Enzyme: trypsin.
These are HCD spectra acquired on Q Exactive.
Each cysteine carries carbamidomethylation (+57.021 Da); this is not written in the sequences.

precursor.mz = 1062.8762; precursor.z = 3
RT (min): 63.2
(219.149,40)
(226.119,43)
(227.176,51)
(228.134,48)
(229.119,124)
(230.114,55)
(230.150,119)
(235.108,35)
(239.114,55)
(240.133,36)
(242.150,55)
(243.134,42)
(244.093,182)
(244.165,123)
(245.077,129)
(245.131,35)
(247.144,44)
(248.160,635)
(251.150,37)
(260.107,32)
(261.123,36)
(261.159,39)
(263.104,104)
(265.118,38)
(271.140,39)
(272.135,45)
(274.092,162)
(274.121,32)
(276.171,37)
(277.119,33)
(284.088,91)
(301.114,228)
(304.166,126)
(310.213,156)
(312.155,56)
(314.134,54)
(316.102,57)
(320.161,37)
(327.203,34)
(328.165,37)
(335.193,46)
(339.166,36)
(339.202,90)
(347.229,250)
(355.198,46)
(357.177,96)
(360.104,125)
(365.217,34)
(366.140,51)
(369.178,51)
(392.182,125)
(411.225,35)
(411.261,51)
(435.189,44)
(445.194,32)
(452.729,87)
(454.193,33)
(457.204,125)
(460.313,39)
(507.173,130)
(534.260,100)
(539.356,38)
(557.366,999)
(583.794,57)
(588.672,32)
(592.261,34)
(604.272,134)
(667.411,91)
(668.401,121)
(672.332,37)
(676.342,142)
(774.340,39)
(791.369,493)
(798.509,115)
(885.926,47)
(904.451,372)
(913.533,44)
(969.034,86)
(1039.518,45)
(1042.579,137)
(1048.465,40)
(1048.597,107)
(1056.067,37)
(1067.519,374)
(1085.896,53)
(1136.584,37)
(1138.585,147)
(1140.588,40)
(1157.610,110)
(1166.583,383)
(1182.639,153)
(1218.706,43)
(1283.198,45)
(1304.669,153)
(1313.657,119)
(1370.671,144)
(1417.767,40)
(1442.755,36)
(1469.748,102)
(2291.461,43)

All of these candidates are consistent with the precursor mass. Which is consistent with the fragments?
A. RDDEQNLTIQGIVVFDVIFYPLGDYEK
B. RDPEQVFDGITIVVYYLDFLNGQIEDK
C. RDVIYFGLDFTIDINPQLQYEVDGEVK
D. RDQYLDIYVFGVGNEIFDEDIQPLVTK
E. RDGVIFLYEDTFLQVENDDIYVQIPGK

Option D, RDQYLDIYVFGVGNEIFDEDIQPLVTK.

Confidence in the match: 99%
Peaks accounted for: 248.160 = y2, 347.229 = y3, 460.313 = y4, 557.366 = y5, 798.509 = y7, 913.533 = y8, 1042.579 = y9, 1157.610 = y10, 1304.669 = y11, 1417.767 = y12, 272.135 = b2, 676.342 = b5, 791.369 = b6, 904.451 = b7, 452.729 = b7^2, 1067.519 = b8, 534.260 = b8^2, 1166.583 = b9, 583.794 = b9^2, 1313.657 = b10, 1370.671 = b11, 1469.748 = b12, 230.150 = y2-H2O, 539.356 = y5-H2O, 667.411 = y6-H2O, 668.401 = y6-NH3, 1140.588 = y10-NH3, 774.340 = b6-NH3, 1039.518 = a8, 1138.585 = a9, 219.149 = internal VF-CO, 226.119 = internal QP, 229.119 = internal LD, 235.108 = internal FD-CO, 242.150 = internal IQ, 243.134 = internal EI, 244.093 = internal DQ, 245.077 = internal DE, 247.144 = internal VF, 261.159 = internal IF, 263.104 = internal FD, 271.140 = internal VGN, 301.114 = internal GNE, 304.166 = internal VFG, 310.213 = internal PLV, 328.165 = internal GVGN, 339.166 = internal NEI-H2O, 339.202 = internal IQP, 357.177 = internal NEI, 360.104 = internal DED, 392.182 = internal YLD, 411.261 = internal PLVT, 507.173 = internal FDED